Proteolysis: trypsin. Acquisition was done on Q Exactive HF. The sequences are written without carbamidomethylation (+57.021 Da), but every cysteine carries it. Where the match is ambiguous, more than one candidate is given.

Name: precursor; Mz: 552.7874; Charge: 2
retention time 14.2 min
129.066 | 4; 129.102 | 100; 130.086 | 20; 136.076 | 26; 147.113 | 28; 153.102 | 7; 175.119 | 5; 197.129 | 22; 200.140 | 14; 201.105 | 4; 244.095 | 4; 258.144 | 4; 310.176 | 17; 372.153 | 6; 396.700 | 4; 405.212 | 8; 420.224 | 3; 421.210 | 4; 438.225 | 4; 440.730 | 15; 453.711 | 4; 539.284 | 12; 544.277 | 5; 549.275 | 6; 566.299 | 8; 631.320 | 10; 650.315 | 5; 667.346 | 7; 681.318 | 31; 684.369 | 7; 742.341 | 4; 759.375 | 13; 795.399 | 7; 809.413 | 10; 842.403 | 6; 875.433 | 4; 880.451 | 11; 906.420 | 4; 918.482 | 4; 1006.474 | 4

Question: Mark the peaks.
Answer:
mz,ion
129.102,y1-H2O
681.318,y5
147.113,y1
136.076,Imm-Y
197.129,a2
130.086,y1-NH3
310.176,y2
440.730,y7²⁺
200.140,internal AK
539.284,b5
880.451,y7
809.413,y6
405.212,y6²⁺
566.299,y4
667.346,b6
795.399,b7
372.153,internal DQQ
549.275,y4-NH3
650.315,b6-NH3
544.277,precursor-NH3²⁺
244.095,internal DQ
421.210,y3-NH3
396.700,y6-NH3²⁺
420.224,y3-H2O

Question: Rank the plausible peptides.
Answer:
1. [Gln->pyro-Glu]-QIAKDQQYK: 99%

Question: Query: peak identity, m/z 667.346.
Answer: The peak at m/z 667.346 is the ion b6, which here means the first 6 residues (QIAKDQ), charge 1+.

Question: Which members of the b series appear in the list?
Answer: b5, b6 and b7.

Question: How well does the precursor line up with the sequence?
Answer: A theoretical m/z of 552.7878 puts the error at -0.8 ppm.